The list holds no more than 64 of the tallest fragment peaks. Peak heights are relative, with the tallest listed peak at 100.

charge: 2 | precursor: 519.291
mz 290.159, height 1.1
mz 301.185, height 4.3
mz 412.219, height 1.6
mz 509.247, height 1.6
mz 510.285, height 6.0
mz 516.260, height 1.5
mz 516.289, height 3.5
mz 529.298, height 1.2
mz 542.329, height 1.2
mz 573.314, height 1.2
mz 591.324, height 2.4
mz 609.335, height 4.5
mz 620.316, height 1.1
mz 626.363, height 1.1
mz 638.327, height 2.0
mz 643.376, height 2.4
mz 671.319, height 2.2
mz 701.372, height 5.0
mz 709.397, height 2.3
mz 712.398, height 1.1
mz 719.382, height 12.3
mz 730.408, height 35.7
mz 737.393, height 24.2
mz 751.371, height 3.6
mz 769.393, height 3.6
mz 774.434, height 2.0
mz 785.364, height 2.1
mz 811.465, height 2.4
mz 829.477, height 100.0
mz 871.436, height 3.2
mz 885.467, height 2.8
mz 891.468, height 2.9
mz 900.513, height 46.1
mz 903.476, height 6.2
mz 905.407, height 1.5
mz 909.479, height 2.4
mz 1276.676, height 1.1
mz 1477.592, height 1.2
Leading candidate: HAVSTIQPGK, probability 0.99
Formula: C45H76N14O14
Calculated monoisotopic mass: 1036.5665 Da
Share of listed intensity explained: 83%
Cleavages seen: 8 of 9
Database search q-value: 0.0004
Protein match: RNA-binding protein Hfq (hfq, Q187T2)
Taxon: Clostridioides difficile
Neutral mass: 1036.567 Da
Residues the ladder does not order: P8-G9
Labelled peaks: 290.159 (b3-H2O) | 301.185 (y3) | 412.219 (y4-NH3) | 510.285 (p-H2O^2+) | 542.329 (y5) | 591.324 (b6-H2O) | 609.335 (b6) | 643.376 (y6) | 709.397 (a7) | 712.398 (y7-H2O) | 719.382 (b7-H2O) | 730.408 (y7) | 737.393 (b7) | 811.465 (y8-H2O) | 829.477 (y8) | 891.468 (b9) | 900.513 (y9)

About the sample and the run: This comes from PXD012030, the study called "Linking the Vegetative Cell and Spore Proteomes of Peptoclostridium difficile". Sample from Clostridioides difficile 630. Recorded for this sample: strain: 630; method: 15N metabolic labelling; ZIC-HILIC fractionation; nanoLC FT-ICR MS/MS. Digested with trypsin.